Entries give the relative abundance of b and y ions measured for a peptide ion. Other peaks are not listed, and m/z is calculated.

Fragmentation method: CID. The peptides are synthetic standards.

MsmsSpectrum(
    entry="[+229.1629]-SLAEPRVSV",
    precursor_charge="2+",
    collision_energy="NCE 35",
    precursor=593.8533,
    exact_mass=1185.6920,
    mz=[317.202,430.286,442.264,491.798,501.323,535.314,557.341,630.366,686.383,757.420,870.504],
    h=[3,4,11,2,9,4,100,95,1,3,3],
    label=["b1","b2","b6++","b7++","b3","b8++","y5","b4","y6","y7","y8"]
)

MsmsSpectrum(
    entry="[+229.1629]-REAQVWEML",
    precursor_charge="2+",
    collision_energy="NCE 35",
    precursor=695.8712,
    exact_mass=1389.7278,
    mz=[263.142,357.708,386.271,407.243,500.282,515.314,564.804,578.264,586.351,630.324,677.333,714.410,813.478,999.557,1128.600],
    h=[2,2,2,4,14,3,100,1,2,45,2,4,12,8,11],
    label=["y2","b4++","b1","b5++","b6++","b2","b7++","y4","b3","b8++","y5","b4","b5","b6","b7"]
)

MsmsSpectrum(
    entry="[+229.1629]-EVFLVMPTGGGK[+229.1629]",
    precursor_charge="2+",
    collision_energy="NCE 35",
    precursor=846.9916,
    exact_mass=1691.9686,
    mz=[359.213,376.276,433.297,458.281,490.319,547.340,605.350,648.388,718.434,745.441,817.502,876.481,948.543,975.549,1088.634,1146.643,1203.665,1235.702,1260.686,1317.707,1334.770],
    h=[13,3,3,17,3,8,26,5,45,100,81,65,59,29,17,2,1,20,1,1,8],
    label=["b1","y1","y2","b2","y3","y4","b3","y5","b4","y6","b5","y7","b6","y8","y9","b8","b9","y10","b10","b11","y11"]
)

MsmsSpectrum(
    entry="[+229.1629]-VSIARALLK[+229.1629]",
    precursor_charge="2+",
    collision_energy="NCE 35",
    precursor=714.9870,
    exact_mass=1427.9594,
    mz=[329.239,376.276,378.750,414.269,415.295,416.271,450.813,470.811,489.360,507.355,527.353,529.355,550.871,600.392,602.444,673.481,756.493,827.530,829.582,900.619,940.614,1013.703,1053.698,1100.735],
    h=[53,100,3,6,6,38,5,11,50,15,29,35,14,39,40,90,40,18,15,36,29,21,90,99],
    label=["b1","y1","b5++","b6++","y5++","b2","y6++","b7++","y2","y7++","b8++","b3","y8++","b4","y3","y4","b5","b6","y5","y6","b7","y7","b8","y8"]
)

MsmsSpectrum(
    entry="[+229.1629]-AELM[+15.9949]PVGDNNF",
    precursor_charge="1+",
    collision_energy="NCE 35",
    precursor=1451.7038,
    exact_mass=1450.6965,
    mz=[430.250,543.334,566.221,690.369,762.342,787.422,886.491,909.377,943.512,1022.461,1058.539,1151.504,1172.582,1286.625],
    h=[13,29,1,49,38,2,31,6,7,3,100,2,15,30],
    label=["b2","b3","y5","b4","y7","b5","b6","y8","b7","y9","b8","y10","b9","b10"]
)

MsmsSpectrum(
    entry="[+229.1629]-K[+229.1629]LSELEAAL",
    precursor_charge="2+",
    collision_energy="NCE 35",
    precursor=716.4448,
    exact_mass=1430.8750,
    mz=[458.797,515.339,579.860,587.428,615.379,650.897,700.512,787.544,916.587,1029.671,1158.714,1229.751],
    h=[10,16,91,3,52,100,1,1,3,3,3,2],
    label=["b4++","b5++","b6++","b1","b7++","b8++","b2","b3","b4","b5","b6","b7"]
)

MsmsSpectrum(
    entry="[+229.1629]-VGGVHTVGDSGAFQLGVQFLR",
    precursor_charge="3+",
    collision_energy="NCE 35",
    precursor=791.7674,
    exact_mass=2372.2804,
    mz=[288.203,329.239,340.208,386.260,390.732,416.756,435.271,440.266,443.282,468.777,526.290,542.350,554.319,563.330,569.806,589.838,598.317,618.348,633.836,661.864,662.398,679.409,707.370,719.420,747.889,771.399,780.457,827.941,832.504,847.947,856.452,879.525,905.986,916.476,936.546,960.562,966.010,970.015,994.521,1043.550,1051.573,1100.092,1107.631,1138.605,1178.668,1235.690,1266.664,1322.722,1413.732,1437.749,1494.770,1593.838],
    h=[3,3,9,3,15,7,9,8,6,12,38,18,2,27,23,27,19,5,54,4,20,17,44,70,8,100,14,52,38,8,31,9,37,5,5,35,3,27,2,16,8,11,38,2,9,17,4,12,1,4,10,2],
    label=["y2","b1","b5++","b2","b6++","y7++","y3","b7++","b3","b8++","b9++","b4","y9++","y4","b10++","y10++","b11++","y11++","b12++","y12++","y5","b5","b13++","y6","y14++","b14++","b6","b15++","y7","y16++","b16++","b7","b17++","y17++","b8","y8","y18++","b18++","y19++","b19++","b9","b20++","y9","b10","y10","y11","b12","y12","b13","y13","y14","y15"]
)

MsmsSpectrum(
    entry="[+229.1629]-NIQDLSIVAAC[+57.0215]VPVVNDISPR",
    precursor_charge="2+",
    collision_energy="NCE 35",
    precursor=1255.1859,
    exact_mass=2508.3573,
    mz=[359.204,457.297,472.288,585.356,587.315,628.327,699.364,700.383,701.358,800.426,805.440,813.467,899.495,900.499,996.547,1013.583,1083.583,1095.616,1112.651,1183.688,1254.725,1255.646,1326.683,1397.721,1414.756,1496.789,1513.825,1609.873,1610.877,1696.905,1709.946,1809.014,1809.989,1923.057,1925.016],
    h=[1,7,22,11,3,2,5,72,25,8,1,30,5,44,100,35,1,24,61,43,6,11,42,71,17,53,22,16,14,26,3,3,33,1,8],
    label=["y3","b2","y4","b3","y5","y11++","y13++","b4","y6","y7","y15++","b5","y8","b6","y9","b7","y20++","y10","b8","b9","b10","y11","y12","y13","b11","y14","b12","y15","b13","y16","b14","b15","y17","b16","y18"]
)

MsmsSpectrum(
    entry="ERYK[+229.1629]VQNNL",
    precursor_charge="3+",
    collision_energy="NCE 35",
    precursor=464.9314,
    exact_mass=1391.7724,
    mz=[246.145,286.151,360.188,403.740,453.274,488.246,517.303,554.322,574.325,587.315,631.346,632.372],
    h=[4,4,10,13,100,14,40,11,32,4,86,38],
    label=["y2","b2","y3","b4++","b5++","y4","b6++","y7++","b7++","y5","b8++","y8++"]
)

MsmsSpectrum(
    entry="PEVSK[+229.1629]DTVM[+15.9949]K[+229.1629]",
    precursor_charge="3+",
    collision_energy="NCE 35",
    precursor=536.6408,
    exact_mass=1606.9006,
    mz=[188.642,227.103,262.159,311.693,326.171,362.217,376.276,385.734,413.203,419.731,443.248,493.771,523.311,543.306,598.360,616.823,622.380,641.876,691.410,723.427,755.931,770.461,838.454,885.488,986.536,1085.604],
    h=[1,47,5,7,28,5,54,29,7,3,97,30,100,13,22,8,45,100,84,38,21,7,16,10,3,1],
    label=["y1++","b2","y2++","y3++","b3","y4++","y1","b5++","b4","y5++","b6++","b7++","y2","b8++","y6++","b9++","y3","y7++","y8++","y4","y9++","b5","y5","b6","b7","b8"]
)

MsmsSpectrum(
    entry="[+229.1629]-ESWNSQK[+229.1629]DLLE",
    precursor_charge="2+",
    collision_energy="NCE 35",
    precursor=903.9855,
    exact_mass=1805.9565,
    mz=[359.213,446.245,632.324,659.861,681.367,717.375,746.367,773.917,830.459,833.399,846.513,961.458,974.572,1061.604,1175.647,1361.726,1448.758],
    h=[6,4,3,10,1,100,6,55,70,3,5,3,2,7,5,3,8],
    label=["b1","b2","b3","b7++","y9++","b8++","b4","b9++","b10++","b5","y5","b6","y6","y7","y8","y9","y10"]
)